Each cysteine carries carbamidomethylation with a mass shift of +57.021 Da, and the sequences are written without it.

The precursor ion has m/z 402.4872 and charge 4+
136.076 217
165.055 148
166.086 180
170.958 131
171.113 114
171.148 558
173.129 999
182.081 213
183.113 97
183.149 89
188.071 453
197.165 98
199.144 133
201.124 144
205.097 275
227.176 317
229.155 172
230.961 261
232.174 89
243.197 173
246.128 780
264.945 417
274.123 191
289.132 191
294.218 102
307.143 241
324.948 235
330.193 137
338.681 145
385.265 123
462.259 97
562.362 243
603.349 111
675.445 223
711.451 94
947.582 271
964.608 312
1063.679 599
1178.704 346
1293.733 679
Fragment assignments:
229.155  y2
711.451  y6
964.608  y8
1063.679  y9
1178.704  y10
1293.733  y11
201.124  b2
947.582  y8-NH3
183.113  b2-H2O
173.129  a2
Sequence: SIIDDVPRTPRKPL (99%)
Modified residues: none
Formula: C71H123N21O21
Error: -0.3 ppm
Share of listed intensity explained: 36%
Protein's organism: Caenorhabditis elegans
Observed mass: 1605.920 Da
Specificity: one end was not made by the enzyme

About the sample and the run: The sample was obtained from Caenorhabditis elegans. Proteins were digested with chymotrypsin.